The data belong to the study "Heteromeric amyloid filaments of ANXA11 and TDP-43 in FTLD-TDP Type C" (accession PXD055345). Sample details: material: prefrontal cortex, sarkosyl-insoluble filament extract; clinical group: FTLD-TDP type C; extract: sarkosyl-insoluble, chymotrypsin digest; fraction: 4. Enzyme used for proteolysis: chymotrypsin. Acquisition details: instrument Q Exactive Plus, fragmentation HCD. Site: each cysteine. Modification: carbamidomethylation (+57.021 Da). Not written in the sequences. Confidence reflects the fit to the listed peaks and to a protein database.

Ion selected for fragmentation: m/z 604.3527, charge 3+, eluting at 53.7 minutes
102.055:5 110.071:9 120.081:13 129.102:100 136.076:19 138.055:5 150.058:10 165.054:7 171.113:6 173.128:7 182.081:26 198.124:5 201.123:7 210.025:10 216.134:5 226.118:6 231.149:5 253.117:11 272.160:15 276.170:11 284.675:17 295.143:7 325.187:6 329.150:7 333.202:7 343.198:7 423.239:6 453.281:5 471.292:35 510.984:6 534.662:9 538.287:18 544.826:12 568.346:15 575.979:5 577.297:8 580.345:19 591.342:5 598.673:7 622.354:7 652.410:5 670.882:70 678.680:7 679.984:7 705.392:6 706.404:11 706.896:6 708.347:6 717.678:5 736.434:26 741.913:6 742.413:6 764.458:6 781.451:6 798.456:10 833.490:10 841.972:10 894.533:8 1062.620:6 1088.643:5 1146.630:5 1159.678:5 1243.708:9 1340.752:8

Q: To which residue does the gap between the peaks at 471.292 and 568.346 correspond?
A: The residue mass of proline (P) is 97.053, which matches the gap of 97.054.

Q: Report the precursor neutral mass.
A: 1810.036 Da; that is (m/z − 1.00728) times 3.

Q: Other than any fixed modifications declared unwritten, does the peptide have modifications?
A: No modification to report.

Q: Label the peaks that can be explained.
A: y12²⁺ = 670.88, b5 = 471.29, y1 = 182.08, b8 = 736.43, imm(Y) = 136.08, b6²⁺ = 284.68, int. SLA = 272.16, b6 = 568.35, b11-H2O²⁺ = 544.83, y13²⁺ = 706.40, y2 = 253.12, y16²⁺ = 841.97, y15²⁺ = 798.46, y7 = 833.49, y11 = 1243.71, y5 = 577.30, y12 = 1340.75, int. SL = 201.12, int. SL-CO = 173.13, y11²⁺ = 622.35, int. SLAA = 343.20, parent-NH3³⁺ = 598.67, b7²⁺ = 333.20, int. PQV = 325.19, y14²⁺ iso1 = 742.41, y6 = 705.39, y14²⁺ = 741.91, int. PQ = 226.12, int. VA = 171.11, b5-H2O = 453.28, b2 = 216.13, b11-H2O = 1088.64, imm(E) = 102.06, b2-H2O = 198.12

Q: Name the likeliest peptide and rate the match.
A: KSLAAPPALEKKPQVAY
Confidence: 0.99
Alternative assignments: n/a

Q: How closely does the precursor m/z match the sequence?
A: Error in ppm: +0.6 (calculated m/z 604.3524).

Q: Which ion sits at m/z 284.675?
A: m/z 284.675 represents b6²⁺, namely the first 6 residues (KSLAAP), charge 2+.